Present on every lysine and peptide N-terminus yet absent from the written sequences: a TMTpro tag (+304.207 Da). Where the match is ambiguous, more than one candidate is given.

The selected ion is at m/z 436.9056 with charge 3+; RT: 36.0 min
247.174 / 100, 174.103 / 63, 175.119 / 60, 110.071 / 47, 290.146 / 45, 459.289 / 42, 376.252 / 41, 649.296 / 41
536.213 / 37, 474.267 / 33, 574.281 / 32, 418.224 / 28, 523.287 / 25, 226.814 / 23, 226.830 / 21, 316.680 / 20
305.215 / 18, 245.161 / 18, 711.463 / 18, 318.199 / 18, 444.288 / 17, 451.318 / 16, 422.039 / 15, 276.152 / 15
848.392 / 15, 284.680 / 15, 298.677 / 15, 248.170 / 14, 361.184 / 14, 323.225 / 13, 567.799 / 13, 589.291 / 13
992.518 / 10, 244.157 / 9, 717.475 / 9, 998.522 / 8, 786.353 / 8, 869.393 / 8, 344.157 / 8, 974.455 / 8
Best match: RMQDIADR
Reliability: 99%
Elemental formula: C47[13C]7H94N16[15N]2O17S
Precursor mass error: +0.7 ppm
Bonds covered: 6 of 7
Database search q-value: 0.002
Observed mass: 1307.695 Da
Peaks accounted for: 175.119 -> y1, 290.146 -> y2, 305.215 -> whole tag, 344.157 -> y3-NH3, 361.184 -> y3, 418.224 -> b4^2, 474.267 -> y4, 567.799 -> b7^2, 589.291 -> y5, 848.392 -> y7

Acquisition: Protein digestion was performed with trypsin. Instrument = Orbitrap Fusion Lumos.